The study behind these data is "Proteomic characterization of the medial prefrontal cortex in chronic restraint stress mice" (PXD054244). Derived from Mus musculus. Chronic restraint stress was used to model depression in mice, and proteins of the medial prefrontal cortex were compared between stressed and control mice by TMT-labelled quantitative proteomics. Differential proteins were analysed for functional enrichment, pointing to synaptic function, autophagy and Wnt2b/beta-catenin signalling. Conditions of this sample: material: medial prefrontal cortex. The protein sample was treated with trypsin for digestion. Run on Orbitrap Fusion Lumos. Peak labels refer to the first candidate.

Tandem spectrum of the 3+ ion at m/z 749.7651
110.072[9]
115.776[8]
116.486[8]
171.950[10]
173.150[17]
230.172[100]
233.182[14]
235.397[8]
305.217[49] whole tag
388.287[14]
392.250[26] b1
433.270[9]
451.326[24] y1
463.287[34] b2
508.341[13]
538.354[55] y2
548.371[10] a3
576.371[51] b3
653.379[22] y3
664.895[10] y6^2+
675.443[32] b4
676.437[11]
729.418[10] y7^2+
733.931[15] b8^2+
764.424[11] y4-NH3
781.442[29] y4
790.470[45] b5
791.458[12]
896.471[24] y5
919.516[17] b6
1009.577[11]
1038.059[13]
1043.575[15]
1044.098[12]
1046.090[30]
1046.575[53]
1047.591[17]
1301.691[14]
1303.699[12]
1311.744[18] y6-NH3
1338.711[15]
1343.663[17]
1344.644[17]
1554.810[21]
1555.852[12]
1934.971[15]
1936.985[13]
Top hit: (tmtpro)-SALVDEK(tmtpro)DQDSK(tmtpro) [99%]
Formula: C78[13C]21H166N18[15N]6O33
Precursor error: +7.1 ppm
From protein: Glutaredoxin-related protein 5, mitochondrial (Glrx5, Q80Y14)
Species: Mus musculus
Observed mass: 2246.273 Da